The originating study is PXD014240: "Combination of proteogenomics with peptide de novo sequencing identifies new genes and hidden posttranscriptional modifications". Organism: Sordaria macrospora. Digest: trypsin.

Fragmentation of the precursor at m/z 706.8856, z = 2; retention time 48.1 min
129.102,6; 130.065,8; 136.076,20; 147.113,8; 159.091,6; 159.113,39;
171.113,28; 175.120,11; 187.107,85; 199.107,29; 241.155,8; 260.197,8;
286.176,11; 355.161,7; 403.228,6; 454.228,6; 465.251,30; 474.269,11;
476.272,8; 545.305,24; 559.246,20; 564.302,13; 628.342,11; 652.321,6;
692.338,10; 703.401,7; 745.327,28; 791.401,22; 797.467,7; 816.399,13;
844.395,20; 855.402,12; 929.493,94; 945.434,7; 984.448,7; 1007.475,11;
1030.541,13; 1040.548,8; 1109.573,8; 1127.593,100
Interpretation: SVVPTPEQVSELK
Chance of being right: 0.99
Formula: C62H105N15O22; Explained intensity: 63%; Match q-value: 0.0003; Protein's organism: Sordaria macrospora; Neutral mass: 1411.757 Da; Peptide ends: one end was not made by the enzyme; Stretches of unproven order: S1-V2, P6-E7, Q8-V9, S10-E11
Labelled peaks: 129.102 y1-H2O | 147.113 y1 | 159.113 a2 | 171.113 internal PT-CO | 187.107 b2 | 199.107 internal PT | 260.197 y2 | 286.176 b3 | 355.161 internal PEQ | 454.228 internal PEQV | 465.251 y8++ | 476.272 y4 | 564.302 y10++ | 703.401 y6 | 929.493 y8 | 1030.541 y9 | 1127.593 y10